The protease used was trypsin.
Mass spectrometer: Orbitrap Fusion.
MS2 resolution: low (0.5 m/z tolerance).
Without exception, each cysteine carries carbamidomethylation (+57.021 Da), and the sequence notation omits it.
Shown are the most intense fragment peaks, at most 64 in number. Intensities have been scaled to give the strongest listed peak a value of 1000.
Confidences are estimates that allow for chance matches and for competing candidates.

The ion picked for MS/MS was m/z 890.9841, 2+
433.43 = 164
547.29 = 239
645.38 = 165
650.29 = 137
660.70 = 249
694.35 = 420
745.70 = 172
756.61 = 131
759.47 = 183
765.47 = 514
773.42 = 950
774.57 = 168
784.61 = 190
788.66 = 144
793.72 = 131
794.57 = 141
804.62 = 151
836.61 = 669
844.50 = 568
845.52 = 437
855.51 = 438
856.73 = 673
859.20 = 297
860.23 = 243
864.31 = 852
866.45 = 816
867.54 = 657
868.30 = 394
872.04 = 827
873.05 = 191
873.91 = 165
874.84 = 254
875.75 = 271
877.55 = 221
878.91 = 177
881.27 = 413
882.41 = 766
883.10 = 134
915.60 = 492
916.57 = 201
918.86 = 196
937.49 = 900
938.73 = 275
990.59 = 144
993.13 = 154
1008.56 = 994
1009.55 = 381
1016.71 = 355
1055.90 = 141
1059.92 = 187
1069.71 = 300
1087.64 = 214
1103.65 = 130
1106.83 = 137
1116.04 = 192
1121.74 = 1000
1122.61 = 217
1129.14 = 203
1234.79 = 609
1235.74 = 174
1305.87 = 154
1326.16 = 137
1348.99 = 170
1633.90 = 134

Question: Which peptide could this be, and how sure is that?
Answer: FKEAALIAATAFNTNAK 99%

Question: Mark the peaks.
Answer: y11 1121.74 | y10 1008.56 | b7 773.42 | y9 937.49 | y8 866.45 | precursor-18^2+ 882.41 | y12 1234.79 | b8 844.50 | y7 765.47 | b9 915.60 | y6 694.35 | y10 M+1 1009.55 | b10 1016.71 | b11-18 1069.71 | y5 or b5 547.29 | y11 M+1 1122.61 | b11 1087.64 | b9 M+1 916.57 | y12 M+1 1235.74 | b7 M+1 774.57 | y4 433.43 | y13 1305.87 | y10-18 990.59 | y16 1633.90 | b7-17 756.61 | y11-18 1103.65

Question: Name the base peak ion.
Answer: mz=1121.74; ion=y11; description=the last 11 residues (IAATAFNTNAK), charge 1+

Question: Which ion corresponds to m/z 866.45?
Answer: The ion y8 accounts for m/z 866.45: the last 8 residues (TAFNTNAK), charge 1+.

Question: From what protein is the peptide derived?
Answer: CRISPR-associated protein (B2M23_03890, A0AAC9QSA5), residues 209 to 225.